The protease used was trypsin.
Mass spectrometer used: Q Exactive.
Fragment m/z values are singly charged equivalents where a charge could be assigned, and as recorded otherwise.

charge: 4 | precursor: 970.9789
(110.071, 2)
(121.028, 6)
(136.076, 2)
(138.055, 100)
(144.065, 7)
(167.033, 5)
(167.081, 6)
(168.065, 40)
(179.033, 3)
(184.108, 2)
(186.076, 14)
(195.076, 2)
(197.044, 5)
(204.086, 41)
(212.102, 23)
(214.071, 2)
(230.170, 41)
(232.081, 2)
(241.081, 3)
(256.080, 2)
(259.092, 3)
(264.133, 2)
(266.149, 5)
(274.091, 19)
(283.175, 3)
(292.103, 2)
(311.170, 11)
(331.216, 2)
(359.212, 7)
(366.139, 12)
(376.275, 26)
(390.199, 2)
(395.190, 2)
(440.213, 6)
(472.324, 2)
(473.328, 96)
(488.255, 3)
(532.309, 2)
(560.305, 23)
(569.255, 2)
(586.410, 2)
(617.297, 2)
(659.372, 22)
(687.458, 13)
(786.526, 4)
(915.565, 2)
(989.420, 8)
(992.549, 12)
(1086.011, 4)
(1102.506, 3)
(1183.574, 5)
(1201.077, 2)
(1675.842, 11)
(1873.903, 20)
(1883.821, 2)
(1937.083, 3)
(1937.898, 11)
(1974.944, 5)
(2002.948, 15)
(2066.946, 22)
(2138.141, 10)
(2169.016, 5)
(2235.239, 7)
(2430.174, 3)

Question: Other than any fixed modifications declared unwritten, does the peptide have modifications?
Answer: Yes. Modification entry: a TMT 6/10/11-plex tag on the N-terminus, a TMT 6/10/11-plex tag on K9, oxidation on M11, phosphorylation on S15 and a TMT 6/10/11-plex tag on K27.

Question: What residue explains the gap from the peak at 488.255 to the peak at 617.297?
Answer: It works out to 129.042, which fits glutamate (E) (residue mass 129.043).

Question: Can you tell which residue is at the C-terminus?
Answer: The residue is lysine (K).

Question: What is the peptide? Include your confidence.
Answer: [TMT6plex]-EEEQEDLTK[TMT6plex]DM[Oxidation]DEPS[Phospho]PVPNVEEVTLPK[TMT6plex] (near certain)

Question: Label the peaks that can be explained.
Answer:
y(2) 473.328
whole tag 230.170
y(1) 376.275
b(13) 2066.946
b(12)-CH4SO 1873.903
b(13)-CH4SO 2002.948
y(4) 687.458
b(10) 1675.842
b(12) 1937.898
internal VPN 311.170
b(6) 989.420
b(1) 359.212
internal PNVE 440.213
y(5) 786.526
b(7) 1102.506
b(2) 488.255
y(6) 915.565
y(3) 586.410
a(1) 331.216
internal PNVEE 569.255
b(3) 617.297

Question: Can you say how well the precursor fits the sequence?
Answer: m/z (calc) = 970.9781; error = +0.8 ppm.